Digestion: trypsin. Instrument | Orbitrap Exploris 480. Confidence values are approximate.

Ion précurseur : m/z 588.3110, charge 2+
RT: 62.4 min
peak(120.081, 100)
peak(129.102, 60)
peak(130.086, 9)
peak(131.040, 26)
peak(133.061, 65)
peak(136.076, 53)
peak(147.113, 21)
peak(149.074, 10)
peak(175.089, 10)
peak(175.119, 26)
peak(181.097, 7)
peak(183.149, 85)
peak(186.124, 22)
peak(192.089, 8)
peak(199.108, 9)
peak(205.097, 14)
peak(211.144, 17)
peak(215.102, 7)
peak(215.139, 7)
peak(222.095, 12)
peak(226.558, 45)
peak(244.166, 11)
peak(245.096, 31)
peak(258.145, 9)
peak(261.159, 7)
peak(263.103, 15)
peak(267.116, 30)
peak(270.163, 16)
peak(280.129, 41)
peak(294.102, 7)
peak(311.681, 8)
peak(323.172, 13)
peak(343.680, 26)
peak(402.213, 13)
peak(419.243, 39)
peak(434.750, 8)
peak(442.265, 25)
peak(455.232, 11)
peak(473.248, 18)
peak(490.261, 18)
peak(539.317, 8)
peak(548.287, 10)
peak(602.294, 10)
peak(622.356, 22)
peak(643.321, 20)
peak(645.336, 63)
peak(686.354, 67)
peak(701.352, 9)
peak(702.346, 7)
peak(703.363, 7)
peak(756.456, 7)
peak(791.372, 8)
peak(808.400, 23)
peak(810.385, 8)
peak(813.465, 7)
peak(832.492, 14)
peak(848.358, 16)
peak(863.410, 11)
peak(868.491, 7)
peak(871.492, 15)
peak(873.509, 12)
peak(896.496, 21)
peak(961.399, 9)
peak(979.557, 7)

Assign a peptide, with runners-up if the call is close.
KAELPM[Oxidation]PIFN, 0.98

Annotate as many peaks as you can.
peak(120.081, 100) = imm F
peak(129.102, 60) = ?
peak(130.086, 9) = ?
peak(131.040, 26) = ?
peak(133.061, 65) = y1+
peak(136.076, 53) = ?
peak(147.113, 21) = ?
peak(149.074, 10) = ?
peak(175.089, 10) = ?
peak(175.119, 26) = ?
peak(181.097, 7) = ?
peak(183.149, 85) = ?
peak(186.124, 22) = ?
peak(192.089, 8) = ?
peak(199.108, 9) = ?
peak(205.097, 14) = ?
peak(211.144, 17) = ?
peak(215.102, 7) = ?
peak(215.139, 7) = ?
peak(222.095, 12) = ?
peak(226.558, 45) = ?
peak(244.166, 11) = ?
peak(245.096, 31) = ?
peak(258.145, 9) = ?
peak(261.159, 7) = b5-H2O++
peak(263.103, 15) = y2-NH3+
peak(267.116, 30) = ?
peak(270.163, 16) = b5++
peak(280.129, 41) = y2+
peak(294.102, 7) = ?
peak(311.681, 8) = ?
peak(323.172, 13) = ?
peak(343.680, 26) = b6++
peak(402.213, 13) = ?
peak(419.243, 39) = ?
peak(434.750, 8) = ?
peak(442.265, 25) = b4+
peak(455.232, 11) = internal LPM[Oxidation]P
peak(473.248, 18) = ?
peak(490.261, 18) = y4+
peak(539.317, 8) = b5+
peak(548.287, 10) = ?
peak(602.294, 10) = ?
peak(622.356, 22) = b6-CH4SO+
peak(643.321, 20) = ?
peak(645.336, 63) = ?
peak(686.354, 67) = b6+
peak(701.352, 9) = ?
peak(702.346, 7) = ?
peak(703.363, 7) = ?
peak(756.456, 7) = ?
peak(791.372, 8) = ?
peak(808.400, 23) = ?
peak(810.385, 8) = ?
peak(813.465, 7) = ?
peak(832.492, 14) = b8-CH4SO+
peak(848.358, 16) = ?
peak(863.410, 11) = ?
peak(868.491, 7) = a8+
peak(871.492, 15) = ?
peak(873.509, 12) = ?
peak(896.496, 21) = b8+
peak(961.399, 9) = ?
peak(979.557, 7) = b9-CH4SO+